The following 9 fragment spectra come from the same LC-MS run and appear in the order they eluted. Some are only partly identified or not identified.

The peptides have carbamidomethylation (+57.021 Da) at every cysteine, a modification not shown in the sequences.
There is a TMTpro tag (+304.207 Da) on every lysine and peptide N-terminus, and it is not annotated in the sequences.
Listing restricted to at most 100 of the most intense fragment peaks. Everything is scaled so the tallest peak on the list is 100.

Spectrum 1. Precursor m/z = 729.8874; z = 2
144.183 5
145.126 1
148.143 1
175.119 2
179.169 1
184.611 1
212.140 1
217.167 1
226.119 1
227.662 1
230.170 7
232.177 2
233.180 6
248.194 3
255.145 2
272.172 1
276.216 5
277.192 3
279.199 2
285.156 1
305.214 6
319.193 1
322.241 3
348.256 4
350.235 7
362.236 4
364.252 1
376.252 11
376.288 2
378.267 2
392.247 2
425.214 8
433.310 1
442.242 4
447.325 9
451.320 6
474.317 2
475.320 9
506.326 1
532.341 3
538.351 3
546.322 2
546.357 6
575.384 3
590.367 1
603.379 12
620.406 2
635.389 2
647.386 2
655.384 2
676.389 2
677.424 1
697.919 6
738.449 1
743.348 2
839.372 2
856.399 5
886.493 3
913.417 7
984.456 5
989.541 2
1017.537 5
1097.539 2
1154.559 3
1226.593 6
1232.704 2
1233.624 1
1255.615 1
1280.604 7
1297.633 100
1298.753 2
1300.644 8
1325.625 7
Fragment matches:
175.12: y1
272.17: y2
442.24: y4
743.35: y7
856.40: y8
913.42: y9
984.46: y10
1097.54: y11
362.24: b1
475.32: b2
546.36: b3
603.38: b4
886.49: b7
1017.54: b8
255.15: y2-NH3
425.21: y4-NH3
839.37: y8-NH3
447.33: a2
575.38: a4
989.54: a8
305.21: cleaved tag
Candidate peptides:
* GLAGP(ox)P(ox)GMP(ox)GPR | medium

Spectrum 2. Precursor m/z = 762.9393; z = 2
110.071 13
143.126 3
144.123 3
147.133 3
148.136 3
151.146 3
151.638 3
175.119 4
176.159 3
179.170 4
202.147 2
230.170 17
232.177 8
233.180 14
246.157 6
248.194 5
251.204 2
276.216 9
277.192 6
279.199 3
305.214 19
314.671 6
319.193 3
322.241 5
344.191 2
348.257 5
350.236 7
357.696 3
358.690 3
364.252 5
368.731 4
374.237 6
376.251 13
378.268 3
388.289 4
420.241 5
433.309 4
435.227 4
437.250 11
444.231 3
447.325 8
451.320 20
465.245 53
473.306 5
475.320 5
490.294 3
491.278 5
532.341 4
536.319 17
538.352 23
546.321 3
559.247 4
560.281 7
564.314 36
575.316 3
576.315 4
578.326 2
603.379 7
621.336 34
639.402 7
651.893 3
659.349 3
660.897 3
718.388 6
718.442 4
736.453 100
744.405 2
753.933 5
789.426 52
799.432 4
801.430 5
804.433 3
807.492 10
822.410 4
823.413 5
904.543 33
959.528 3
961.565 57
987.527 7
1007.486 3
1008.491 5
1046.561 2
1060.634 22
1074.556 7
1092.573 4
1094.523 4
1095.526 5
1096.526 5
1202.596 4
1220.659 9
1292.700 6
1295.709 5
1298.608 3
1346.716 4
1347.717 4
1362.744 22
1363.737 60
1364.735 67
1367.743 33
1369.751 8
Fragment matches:
451.32: y1
538.35: y2
639.40: y3
736.45: y4
368.73: y4^2
807.49: y5
904.54: y6
961.57: y7
1060.63: y8
465.25: b1
564.31: b2
621.34: b3
718.39: b4
789.43: b5
987.53: b7
1074.56: b8
433.31: y1-H2O
718.44: y4-H2O
437.25: a1
536.32: a2
959.53: a7
1046.56: a8
753.93: prec-H2O^2
305.21: cleaved tag
Candidate peptides:
* CVGPAPTSK | high

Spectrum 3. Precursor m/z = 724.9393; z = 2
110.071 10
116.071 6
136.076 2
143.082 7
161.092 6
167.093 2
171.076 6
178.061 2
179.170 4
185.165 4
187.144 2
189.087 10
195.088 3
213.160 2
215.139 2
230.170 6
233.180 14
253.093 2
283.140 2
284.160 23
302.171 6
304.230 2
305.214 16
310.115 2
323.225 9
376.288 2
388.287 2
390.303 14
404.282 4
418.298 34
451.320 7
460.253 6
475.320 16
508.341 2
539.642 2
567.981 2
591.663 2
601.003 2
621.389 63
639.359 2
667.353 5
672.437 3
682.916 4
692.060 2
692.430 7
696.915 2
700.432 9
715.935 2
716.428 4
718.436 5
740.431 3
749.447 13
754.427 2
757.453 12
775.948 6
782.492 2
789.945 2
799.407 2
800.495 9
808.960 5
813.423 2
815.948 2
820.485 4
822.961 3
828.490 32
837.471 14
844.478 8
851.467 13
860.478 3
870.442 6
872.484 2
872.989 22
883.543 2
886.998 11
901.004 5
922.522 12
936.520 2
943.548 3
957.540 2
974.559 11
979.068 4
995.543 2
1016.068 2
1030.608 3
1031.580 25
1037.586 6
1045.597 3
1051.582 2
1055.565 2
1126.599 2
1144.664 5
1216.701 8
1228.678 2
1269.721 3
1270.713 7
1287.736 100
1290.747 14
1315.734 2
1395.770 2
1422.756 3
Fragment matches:
451.32: y1
508.34: y2
621.39: y3
692.43: y4
749.45: y5
974.56: y7
1031.58: y8
418.30: b1
475.32: b2
700.43: b4
757.45: b5
828.49: b6
860.48: y6-NH3
957.54: y7-NH3
740.43: b5-NH3
390.30: a1
672.44: a4
800.50: a6
715.94: prec-H2O^2
716.43: prec-NH3^2
283.14: GPQ internal
305.21: cleaved tag
Candidate peptides:
* LGPQGAP(ox)GK | low
* IGPQGAP(ox)GK | low
The I/L forms fit the peaks equally well.

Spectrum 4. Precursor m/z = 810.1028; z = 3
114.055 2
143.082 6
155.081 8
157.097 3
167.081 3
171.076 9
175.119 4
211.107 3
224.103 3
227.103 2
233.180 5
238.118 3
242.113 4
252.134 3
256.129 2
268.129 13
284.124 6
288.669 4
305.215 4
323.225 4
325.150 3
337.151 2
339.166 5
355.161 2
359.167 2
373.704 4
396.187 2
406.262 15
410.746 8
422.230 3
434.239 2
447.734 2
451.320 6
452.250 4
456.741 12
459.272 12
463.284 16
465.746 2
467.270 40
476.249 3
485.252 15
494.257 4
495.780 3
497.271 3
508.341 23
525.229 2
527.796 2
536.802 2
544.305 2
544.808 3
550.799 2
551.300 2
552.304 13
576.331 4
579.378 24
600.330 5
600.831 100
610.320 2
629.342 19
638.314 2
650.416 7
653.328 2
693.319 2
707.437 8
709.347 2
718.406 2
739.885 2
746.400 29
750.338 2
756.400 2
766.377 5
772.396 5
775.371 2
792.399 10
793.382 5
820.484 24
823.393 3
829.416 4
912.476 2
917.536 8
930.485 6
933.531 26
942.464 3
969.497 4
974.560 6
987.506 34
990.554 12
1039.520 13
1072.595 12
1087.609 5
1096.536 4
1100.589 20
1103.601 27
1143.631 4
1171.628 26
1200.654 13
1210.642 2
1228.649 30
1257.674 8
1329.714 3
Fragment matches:
451.32: y1
508.34: y2
579.38: y3
650.42: y4
707.44: y5
820.48: y6
410.75: y6^2
917.54: y7
459.27: y7^2
974.56: y8
1087.61: y9
544.31: y9^2
1200.65: y10
600.83: y10^2
1257.67: y11
629.34: y11^2
406.26: b1
463.28: b2
576.33: b3
746.40: b5
930.49: b7
987.51: b8
1100.59: b9
1171.63: b10
1228.65: b11
912.48: b7-H2O
969.50: b8-H2O
1210.64: b11-H2O
718.41: a5
1072.60: a9
1143.63: a10
143.08: AA internal
155.08: GP internal
171.08: GP(ox) internal
211.11: PP(ox) internal
224.10: GPS-H2O internal
227.10: P(ox)P(ox) internal
242.11: GPS internal
268.13: P(ox)GP internal
284.12: GP(ox)P(ox) internal
325.15: GPP(ox)G internal
339.17: PP(ox)GA internal
355.16: P(ox)GPS internal
525.23: P(ox)P(ox)GPSG internal
305.22: cleaved tag
544.81: y9^2 13C
Candidate peptides:
* TGP(ox)P(ox)GPSGIAGP(ox)P(ox)GPP(ox)GAAGK | low
* TGP(ox)P(ox)GPSGIAGPP(ox)GP(ox)P(ox)GAAGK | very low
Same sequence; the site is what is uncertain.

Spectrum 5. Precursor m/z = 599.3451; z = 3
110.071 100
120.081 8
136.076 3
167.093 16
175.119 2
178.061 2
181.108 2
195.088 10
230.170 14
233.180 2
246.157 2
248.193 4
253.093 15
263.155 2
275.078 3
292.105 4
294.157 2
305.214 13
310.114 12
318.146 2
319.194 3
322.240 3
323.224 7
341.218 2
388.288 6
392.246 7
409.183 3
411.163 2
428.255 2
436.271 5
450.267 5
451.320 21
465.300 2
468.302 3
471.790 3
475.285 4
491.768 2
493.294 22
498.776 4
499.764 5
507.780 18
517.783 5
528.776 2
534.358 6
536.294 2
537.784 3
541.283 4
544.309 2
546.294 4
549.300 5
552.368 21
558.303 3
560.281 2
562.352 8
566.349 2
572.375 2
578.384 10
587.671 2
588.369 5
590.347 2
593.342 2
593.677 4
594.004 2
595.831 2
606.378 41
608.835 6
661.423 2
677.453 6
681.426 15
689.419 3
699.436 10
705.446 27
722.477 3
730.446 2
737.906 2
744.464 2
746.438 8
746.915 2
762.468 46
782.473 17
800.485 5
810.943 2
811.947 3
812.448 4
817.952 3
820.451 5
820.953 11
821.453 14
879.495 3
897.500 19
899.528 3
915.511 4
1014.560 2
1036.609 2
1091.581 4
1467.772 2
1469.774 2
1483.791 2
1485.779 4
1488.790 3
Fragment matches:
451.32: y1
552.37: y2
699.44: y3
782.47: y4
897.50: y5
517.78: y6^2
1091.58: y7
546.29: y7^2
595.83: y8^2
392.25: b1
493.29: b2
606.38: b3
705.45: b4
762.47: b5
899.53: b6
450.27: b6^2
1014.56: b7
507.78: b7^2
549.30: b8^2
534.36: y2-H2O
681.43: y3-H2O
341.22: y3-H2O^2
879.50: y5-H2O
537.78: y7-NH3^2
475.29: b2-H2O
588.37: b3-H2O
744.46: b5-H2O
498.78: b7-H2O^2
465.30: a2
578.38: a3
677.45: a4
593.34: prec-H2O^3
167.09: GH-CO internal
195.09: GH internal
253.09: HD internal
294.16: VGH internal
310.11: GHD internal
409.18: VGHD internal
110.07: Imm-H
120.08: Imm-F
305.21: cleaved tag
Candidate peptides:
* STLVGHDT(-h2o)FTK | medium

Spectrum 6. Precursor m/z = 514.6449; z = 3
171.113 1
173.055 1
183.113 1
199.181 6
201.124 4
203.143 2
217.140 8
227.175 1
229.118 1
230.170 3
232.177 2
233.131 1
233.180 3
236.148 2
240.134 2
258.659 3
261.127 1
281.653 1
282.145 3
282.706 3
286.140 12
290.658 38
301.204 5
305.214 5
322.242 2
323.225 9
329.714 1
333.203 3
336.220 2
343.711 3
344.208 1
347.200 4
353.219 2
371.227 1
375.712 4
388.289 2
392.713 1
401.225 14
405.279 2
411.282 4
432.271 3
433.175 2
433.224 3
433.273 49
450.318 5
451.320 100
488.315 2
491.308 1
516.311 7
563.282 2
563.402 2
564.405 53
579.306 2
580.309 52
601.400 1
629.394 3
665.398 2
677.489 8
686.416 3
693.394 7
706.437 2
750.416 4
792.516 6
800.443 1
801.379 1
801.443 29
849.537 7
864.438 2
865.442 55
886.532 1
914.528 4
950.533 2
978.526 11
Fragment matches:
451.32: y1
564.41: y2
282.71: y2^2
677.49: y3
792.52: y4
849.54: y5
433.27: b1
580.31: b2
693.39: b3
750.42: b4
865.44: b5
978.53: b6
516.31: b2-CH4SO
563.28: b2-NH3
629.39: b3-CH4SO
686.42: b4-CH4SO
801.44: b5-CH4SO
914.53: b6-CH4SO
405.28: a1
665.40: a3
950.53: a6
171.11: LG internal
173.06: GD internal
199.18: LI-CO internal
201.12: DL-CO internal
227.18: LI internal
229.12: DL internal
233.13: M(ox)L-CO internal
261.13: M(ox)L internal
286.14: LGD internal
433.18: M(ox)LGD internal
305.21: cleaved tag
Candidate peptides:
* QM(ox)LGDLIK | high

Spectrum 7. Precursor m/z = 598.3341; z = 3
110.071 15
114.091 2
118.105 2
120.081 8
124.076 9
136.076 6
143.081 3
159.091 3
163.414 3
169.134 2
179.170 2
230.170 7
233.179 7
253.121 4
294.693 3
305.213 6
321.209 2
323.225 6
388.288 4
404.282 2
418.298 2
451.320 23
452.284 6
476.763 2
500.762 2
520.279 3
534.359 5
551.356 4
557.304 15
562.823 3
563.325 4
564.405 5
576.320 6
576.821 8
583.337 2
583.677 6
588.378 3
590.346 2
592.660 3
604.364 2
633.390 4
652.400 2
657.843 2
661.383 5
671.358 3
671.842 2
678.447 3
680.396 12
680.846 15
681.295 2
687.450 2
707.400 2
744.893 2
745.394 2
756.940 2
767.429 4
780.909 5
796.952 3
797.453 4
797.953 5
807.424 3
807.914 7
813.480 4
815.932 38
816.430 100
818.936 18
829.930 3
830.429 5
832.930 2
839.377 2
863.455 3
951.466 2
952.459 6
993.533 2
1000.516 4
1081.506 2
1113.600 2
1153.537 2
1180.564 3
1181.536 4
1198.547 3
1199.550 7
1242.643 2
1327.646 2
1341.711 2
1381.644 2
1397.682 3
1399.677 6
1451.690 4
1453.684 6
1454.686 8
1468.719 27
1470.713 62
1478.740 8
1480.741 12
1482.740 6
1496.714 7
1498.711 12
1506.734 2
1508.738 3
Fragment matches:
451.32: y1
863.46: y4
1000.52: y5
500.76: y5^2
1113.60: y6
557.30: y6^2
1242.64: y7
1341.71: y8
671.36: y8^2
452.28: b1
551.36: b2
680.40: b3
671.84: b8^2
652.40: a3
592.66: prec-NH3^3
110.07: Imm-H
120.08: Imm-F
305.21: cleaved tag
Candidate peptides:
* FVEIHFNEK + a sodium ion in place of a proton (+21.982 Da) (site open) | low

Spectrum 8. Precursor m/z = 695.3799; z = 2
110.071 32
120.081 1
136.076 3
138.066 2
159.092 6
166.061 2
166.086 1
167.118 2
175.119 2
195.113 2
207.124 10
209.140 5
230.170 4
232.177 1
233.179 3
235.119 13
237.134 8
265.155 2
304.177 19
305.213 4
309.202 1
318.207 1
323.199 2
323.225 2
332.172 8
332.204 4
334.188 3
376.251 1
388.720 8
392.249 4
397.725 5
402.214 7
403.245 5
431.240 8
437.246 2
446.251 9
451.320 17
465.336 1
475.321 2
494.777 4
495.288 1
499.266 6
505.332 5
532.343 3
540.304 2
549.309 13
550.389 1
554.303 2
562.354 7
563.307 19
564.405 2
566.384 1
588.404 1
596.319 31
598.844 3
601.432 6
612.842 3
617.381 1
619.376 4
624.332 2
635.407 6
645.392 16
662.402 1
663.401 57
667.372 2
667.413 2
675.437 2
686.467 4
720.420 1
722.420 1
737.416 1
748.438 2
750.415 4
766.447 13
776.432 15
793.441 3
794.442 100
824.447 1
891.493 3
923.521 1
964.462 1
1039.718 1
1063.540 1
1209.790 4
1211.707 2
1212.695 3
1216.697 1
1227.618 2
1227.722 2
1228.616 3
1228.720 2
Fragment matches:
166.09: y1
265.16: y2
402.21: y3
499.27: y4
596.32: y5
392.25: b1
505.33: b2
562.35: b3
663.40: b4
794.44: b5
891.49: b6
563.31: b8^2
612.84: b9^2
645.39: b4-H2O
776.43: b5-H2O
554.30: b8-H2O^2
635.41: a4
766.45: a5
167.12: PP-CO internal
195.11: PP internal
207.12: PH-CO internal
209.14: HV-CO internal
235.12: PH internal
237.13: HV internal
332.17: PPH internal
334.19: PHV internal
431.24: PPHV internal
110.07: Imm-H
120.08: Imm-F
305.21: cleaved tag
Candidate peptides:
* SLGTMPPHVF | high

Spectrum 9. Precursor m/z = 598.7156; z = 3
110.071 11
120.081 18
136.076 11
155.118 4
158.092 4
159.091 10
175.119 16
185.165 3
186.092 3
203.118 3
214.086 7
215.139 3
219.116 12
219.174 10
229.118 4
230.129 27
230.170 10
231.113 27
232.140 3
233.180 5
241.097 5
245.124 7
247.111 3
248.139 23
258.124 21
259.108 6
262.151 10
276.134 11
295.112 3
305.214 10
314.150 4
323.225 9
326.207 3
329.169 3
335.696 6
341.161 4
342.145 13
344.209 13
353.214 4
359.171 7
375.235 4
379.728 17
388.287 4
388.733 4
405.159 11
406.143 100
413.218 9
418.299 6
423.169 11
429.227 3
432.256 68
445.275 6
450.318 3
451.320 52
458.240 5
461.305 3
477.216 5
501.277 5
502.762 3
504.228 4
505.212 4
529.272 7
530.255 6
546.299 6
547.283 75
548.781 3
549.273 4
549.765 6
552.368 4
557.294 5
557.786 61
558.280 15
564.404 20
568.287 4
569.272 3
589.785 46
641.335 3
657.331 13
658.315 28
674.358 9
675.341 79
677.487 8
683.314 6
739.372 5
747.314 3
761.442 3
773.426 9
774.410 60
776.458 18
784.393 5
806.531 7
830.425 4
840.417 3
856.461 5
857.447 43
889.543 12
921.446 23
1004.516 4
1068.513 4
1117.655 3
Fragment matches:
451.32: y1
564.40: y2
677.49: y3
806.53: y4
418.30: b1
776.46: b4
889.54: b5
1117.66: b7
305.21: cleaved tag
Candidate peptides:
* LNMILVQ(deam)ILK | low

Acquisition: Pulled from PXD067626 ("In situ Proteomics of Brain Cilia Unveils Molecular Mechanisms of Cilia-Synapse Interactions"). The sample was obtained from Mus musculus. Conditions of this sample: extract: streptavidin-enriched biotinylated proteins; fraction: fraction 6. Proteolysis was carried out with trypsin. MS2 fragmentation method: HCD.